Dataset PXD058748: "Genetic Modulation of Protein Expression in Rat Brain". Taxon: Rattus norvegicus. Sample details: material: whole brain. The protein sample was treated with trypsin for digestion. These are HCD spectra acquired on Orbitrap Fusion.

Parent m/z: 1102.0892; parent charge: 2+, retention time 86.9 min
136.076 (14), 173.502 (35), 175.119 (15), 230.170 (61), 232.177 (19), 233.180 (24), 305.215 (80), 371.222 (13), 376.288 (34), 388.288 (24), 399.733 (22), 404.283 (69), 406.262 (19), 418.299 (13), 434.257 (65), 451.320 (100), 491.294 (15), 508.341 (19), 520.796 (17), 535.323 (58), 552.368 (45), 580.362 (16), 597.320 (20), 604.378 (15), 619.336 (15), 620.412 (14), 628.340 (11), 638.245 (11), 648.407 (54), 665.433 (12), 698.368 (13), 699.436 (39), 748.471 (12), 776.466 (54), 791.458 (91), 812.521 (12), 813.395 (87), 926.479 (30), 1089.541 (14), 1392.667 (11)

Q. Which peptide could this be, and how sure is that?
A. [+304.2071]-EYTDIYSTNIFTK[+304.2071] (99%)

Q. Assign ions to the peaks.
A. 451.320 y1, 813.395 b4, 305.215 tag ion, 434.257 b1, 552.368 y2, 699.436 y3, 926.479 b5, 597.320 b2, 406.262 a1, 1089.541 b6, 136.076 imm. Y, 698.368 b3, 812.521 y4

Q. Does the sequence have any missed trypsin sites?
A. No, none.

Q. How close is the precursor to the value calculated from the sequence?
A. The m/z calculates to 1102.0925, so the error is -3.0 ppm.